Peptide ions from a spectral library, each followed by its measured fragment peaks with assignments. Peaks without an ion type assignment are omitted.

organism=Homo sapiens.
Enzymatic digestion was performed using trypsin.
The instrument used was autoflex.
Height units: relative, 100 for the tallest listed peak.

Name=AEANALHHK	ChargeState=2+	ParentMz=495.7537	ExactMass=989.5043
Ion m/z, Relative intensity [%], Ion
201.087, 9, b2
315.128, 7, internal EAN
386.175, 7, b4
403.221, 5, y3-H2O
421.226, 36, y3
436.228, 11, internal NALH
451.725, 9, y8-NH3²⁺
534.314, 15, y4
570.279, 7, b6
605.344, 37, y5
702.360, 6, y6-NH3
719.396, 24, y6
790.428, 100, y7
919.478, 5, y8
END
Confidence in the match: 99%

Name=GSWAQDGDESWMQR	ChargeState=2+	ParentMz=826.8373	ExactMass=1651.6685
Ion m/z, Relative intensity [%], Ion
313.128, 54, b3-H2O
374.181, 23, a4
402.176, 60, b4
434.219, 56, y3
530.229, 22, b5
562.226, 24, y9²⁺
626.257, 56, y10²⁺
645.258, 100, b6
661.771, 54, y11²⁺
707.330, 24, y5
754.816, 19, y12²⁺
1008.423, 30, y8
1123.446, 26, y9
1322.539, 69, y11
1350.515, 21, b12
END
Confidence in the match: 99%

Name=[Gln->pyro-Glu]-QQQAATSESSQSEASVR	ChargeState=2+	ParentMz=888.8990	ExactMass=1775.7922
Ion m/z, Relative intensity [%], Ion
351.131, 13, b3-NH3
368.157, 45, b3
399.198, 10, internal QQAA
439.187, 78, b4
510.231, 100, b5
561.295, 14, y5
611.277, 26, b6
680.297, 13, b7-H2O
705.332, 10, y14²⁺
760.848, 16, y15-NH3²⁺
769.358, 12, y15²⁺
810.323, 10, b8-NH3
827.362, 20, b8
880.400, 25, precursor-NH3²⁺
896.376, 11, b9-H2O
950.446, 34, y9
1079.499, 16, y10
1166.541, 19, y11
1267.576, 11, y12
1338.617, 13, y13
END
Confidence in the match: 99%